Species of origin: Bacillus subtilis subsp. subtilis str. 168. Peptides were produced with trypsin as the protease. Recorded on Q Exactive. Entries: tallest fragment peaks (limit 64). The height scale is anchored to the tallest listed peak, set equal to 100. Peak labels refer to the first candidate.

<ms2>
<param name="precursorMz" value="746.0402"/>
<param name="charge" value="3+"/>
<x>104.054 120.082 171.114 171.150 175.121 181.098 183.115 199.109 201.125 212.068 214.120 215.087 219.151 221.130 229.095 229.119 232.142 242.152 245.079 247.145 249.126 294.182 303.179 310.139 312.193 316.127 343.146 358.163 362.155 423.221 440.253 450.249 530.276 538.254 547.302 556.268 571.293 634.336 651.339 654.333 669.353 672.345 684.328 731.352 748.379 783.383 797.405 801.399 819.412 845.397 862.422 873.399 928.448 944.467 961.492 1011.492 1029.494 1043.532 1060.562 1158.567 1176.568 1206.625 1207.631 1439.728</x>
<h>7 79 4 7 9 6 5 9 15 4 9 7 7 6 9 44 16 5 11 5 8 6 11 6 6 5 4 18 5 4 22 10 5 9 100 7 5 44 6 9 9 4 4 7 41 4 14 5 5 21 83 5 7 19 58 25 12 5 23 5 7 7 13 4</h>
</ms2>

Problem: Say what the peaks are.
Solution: 104.054 -> Imm-M | 120.082 -> Imm-F | 171.114 -> internal PT-CO | 175.121 -> y(1) | 181.098 -> internal PT-H2O | 199.109 -> internal PT | 201.125 -> a(2) | 214.120 -> internal VN | 219.151 -> internal FV-CO | 221.130 -> internal TF-CO | 229.095 -> internal NN | 229.119 -> b(2) | 232.142 -> y(2) | 242.152 -> internal LQ | 245.079 -> internal DE | 247.145 -> internal FV | 249.126 -> internal TF | 294.182 -> internal PTL-H2O | 303.179 -> y(3) | 312.193 -> internal PTL | 316.127 -> internal NNS | 358.163 -> b(3) | 440.253 -> internal PTLQ | 450.249 -> y(4) | 530.276 -> y(5)-NH3 | 538.254 -> b(5)-H2O | 547.302 -> y(5) | 556.268 -> b(5) | 571.293 -> internal PTLQM | 634.336 -> y(6) | 651.339 -> b(6)-H2O | 669.353 -> b(6) | 672.345 -> internal PTLQMT | 731.352 -> y(7)-NH3 | 748.379 -> y(7) | 797.405 -> b(7) | 845.397 -> y(8)-NH3 | 862.422 -> y(8) | 928.448 -> b(8) | 944.467 -> y(9)-NH3 | 961.492 -> y(9) | 1011.492 -> b(9)-H2O | 1029.494 -> b(9) | 1043.532 -> y(10)-NH3 | 1060.562 -> y(10) | 1158.567 -> b(10)-H2O | 1176.568 -> b(10) | 1207.631 -> y(11) | 1439.728 -> y(13)

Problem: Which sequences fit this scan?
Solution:
1) IDEPTLQMTFVVNNSPFAGR 99%

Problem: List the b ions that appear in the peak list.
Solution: b2, b3, b5, b6, b7, b8, b9 and b10.

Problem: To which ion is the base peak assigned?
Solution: m/z 547.302 is identified as y(5), representing the last 5 residues (PFAGR), charge 1+.

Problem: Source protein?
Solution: Large ribosomal subunit assembly factor BipA (bipA, O07631), residues 304 to 323.